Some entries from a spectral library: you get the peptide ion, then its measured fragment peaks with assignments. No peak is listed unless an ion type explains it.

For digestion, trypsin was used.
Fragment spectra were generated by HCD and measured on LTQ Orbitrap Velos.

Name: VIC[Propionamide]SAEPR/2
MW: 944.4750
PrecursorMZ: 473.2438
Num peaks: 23
112.086 35 imm. R-NH3
157.108 16 y1-H2O
158.092 88 y1-NH3
175.119 566 y1
185.164 629 a2
213.160 121 b2
234.090 22 internal C[Propionamide]S-CO
255.145 209 y2-NH3
260.143 27 internal IC[Propionamide]-CO
262.085 33 internal C[Propionamide]S
272.171 494 y2
288.139 12 internal IC[Propionamide]
315.110 36 internal C[Propionamide]SA-H2O
333.122 48 internal C[Propionamide]SA
367.168 24 y6++
387.204 11 b3
401.216 21 y3
462.164 35 internal C[Propionamide]SAE
559.282 344 y5
715.316 29 y6-H2O
716.302 22 y6-NH3
733.328 999 y6
846.415 75 y7
Chance of being right: 0.90